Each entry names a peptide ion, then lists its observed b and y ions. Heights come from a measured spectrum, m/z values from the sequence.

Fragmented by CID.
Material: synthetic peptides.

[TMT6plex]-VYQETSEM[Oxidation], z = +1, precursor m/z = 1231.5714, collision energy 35
492.302 = 10 = b2, 620.361 = 17 = b3, 749.403 = 42 = b4, 850.451 = 35 = b5, 903.340 = 6 = y7, 937.483 = 30 = b6, 1066.525 = 100 = b7

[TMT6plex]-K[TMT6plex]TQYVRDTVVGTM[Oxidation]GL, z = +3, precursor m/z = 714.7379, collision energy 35
336.159 = 9 = y3, 494.228 = 4 = y5, 593.296 = 13 = y6, 675.401 = 43 = b7(2+), 688.476 = 17 = b2, 775.459 = 52 = b9(2+), 816.534 = 4 = b3, 824.993 = 100 = b10(2+), 853.504 = 26 = b11(2+), 904.028 = 48 = b12(2+),
977.545 = 17 = b13(2+), 1006.056 = 9 = b14(2+)

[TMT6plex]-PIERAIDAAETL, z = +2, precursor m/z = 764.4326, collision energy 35
233.150 = 2 = y2, 440.307 = 3 = b2, 455.290 = 5 = b6(2+), 504.266 = 2 = y5, 512.803 = 100 = b7(2+), 544.783 = 4 = y10(2+), 548.322 = 11 = b8(2+), 569.350 = 9 = b3, 583.840 = 20 = b9(2+), 601.325 = 1 = y11(2+),
619.293 = 3 = y6, 648.361 = 82 = b10(2+), 698.885 = 64 = b11(2+), 725.451 = 4 = b4, 732.377 = 5 = y7, 796.488 = 3 = b5, 909.572 = 6 = b6, 959.516 = 6 = y9, 1024.599 = 10 = b7, 1088.558 = 3 = y10,
1095.636 = 4 = b8, 1166.673 = 7 = b9, 1201.642 = 1 = y11, 1295.716 = 9 = b10

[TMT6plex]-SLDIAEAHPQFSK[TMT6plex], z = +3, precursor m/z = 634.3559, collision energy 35
317.202 = 2 = b1, 376.276 = 9 = y1, 418.247 = 39 = y5(2+), 430.286 = 3 = b2, 463.308 = 16 = y2, 486.777 = 6 = y6(2+), 522.295 = 32 = y7(2+), 533.790 = 30 = b8(2+), 545.313 = 20 = b3, 582.317 = 3 = b9(2+),
586.817 = 2 = y8(2+), 610.376 = 34 = y3, 622.335 = 3 = y9(2+), 646.346 = 3 = b10(2+), 658.397 = 8 = b4, 678.877 = 21 = y10(2+), 719.880 = 5 = b11(2+), 729.434 = 9 = b5, 736.391 = 2 = y11(2+), 738.435 = 7 = y4,
763.396 = 3 = b12(2+), 792.933 = 3 = y12(2+), 835.488 = 100 = y5, 858.477 = 43 = b6, 929.514 = 53 = b7, 972.546 = 1 = y6, 1066.573 = 19 = b8

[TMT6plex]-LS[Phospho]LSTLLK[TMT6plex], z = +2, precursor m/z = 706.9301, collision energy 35
343.254 = 29 = b1, 376.276 = 61 = y1, 489.360 = 50 = y2, 510.253 = 15 = b2, 602.444 = 30 = y3, 623.337 = 10 = b3, 790.524 = 86 = y5, 811.416 = 2 = b5, 903.608 = 100 = y6, 924.500 = 4 = b6,
1037.584 = 24 = b7, 1070.606 = 9 = y7

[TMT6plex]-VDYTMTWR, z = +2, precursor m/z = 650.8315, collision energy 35
329.239 = 15 = b1, 347.671 = 1 = y5(2+), 361.198 = 5 = y2, 444.266 = 91 = b2, 462.246 = 6 = y3, 486.716 = 2 = y7(2+), 593.286 = 6 = y4, 607.329 = 13 = b3, 694.334 = 9 = y5, 708.377 = 22 = b4,
839.417 = 30 = b5, 857.397 = 100 = y6, 940.465 = 36 = b6, 972.424 = 37 = y7, 1126.544 = 12 = b7

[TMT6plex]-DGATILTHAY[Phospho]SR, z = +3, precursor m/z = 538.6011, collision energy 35
175.119 = 2 = y1, 262.151 = 3 = y2, 345.197 = 4 = b1, 357.142 = 81 = y5(2+), 402.219 = 2 = b2, 407.666 = 29 = y6(2+), 464.208 = 15 = y7(2+), 473.256 = 6 = b3, 505.181 = 40 = y3, 519.793 = 14 = b8(2+),
520.750 = 19 = y8(2+), 555.311 = 14 = b9(2+), 574.303 = 35 = b4, 576.218 = 100 = y4, 635.303 = 4 = y11(2+), 676.826 = 9 = b10(2+), 687.387 = 73 = b5, 713.277 = 65 = y5, 720.342 = 8 = b11(2+), 800.472 = 38 = b6,
814.324 = 43 = y6, 901.519 = 32 = b7, 927.408 = 8 = y7

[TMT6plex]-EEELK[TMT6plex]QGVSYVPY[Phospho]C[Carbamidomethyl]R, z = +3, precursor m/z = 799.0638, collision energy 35
359.213 = 7 = b1, 469.186 = 3 = y6(2+), 488.255 = 8 = b2, 544.324 = 24 = b5(2+), 562.236 = 1 = y8(2+), 578.179 = 4 = y3, 608.353 = 22 = b6(2+), 617.298 = 14 = b3, 636.864 = 38 = b7(2+), 675.232 = 73 = y4,
686.398 = 61 = b8(2+), 730.382 = 47 = b4, 774.300 = 27 = y5, 811.445 = 29 = b10(2+), 833.405 = 7 = y11(2+), 860.980 = 100 = b11(2+), 889.947 = 12 = y12(2+), 909.506 = 4 = b12(2+), 937.364 = 11 = y6, 954.468 = 4 = y13(2+),
1018.989 = 4 = y14(2+), 1024.396 = 28 = y7, 1031.021 = 4 = b13(2+), 1087.640 = 2 = b5, 1111.036 = 13 = b14(2+), 1123.464 = 7 = y8, 1180.486 = 9 = y9, 1215.698 = 2 = b6, 1720.952 = 2 = b11

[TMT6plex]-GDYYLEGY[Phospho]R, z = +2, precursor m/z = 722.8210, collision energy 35
287.192 = 8 = b1, 402.219 = 100 = b2, 418.149 = 3 = y2, 440.684 = 3 = y6(2+), 475.170 = 70 = y3, 565.282 = 23 = b3, 604.213 = 4 = y4, 717.297 = 6 = y5, 728.345 = 22 = b4, 841.429 = 40 = b5,
880.360 = 14 = y6, 970.472 = 94 = b6, 1027.493 = 14 = b7, 1043.423 = 81 = y7, 1158.450 = 5 = y8, 1270.523 = 15 = b8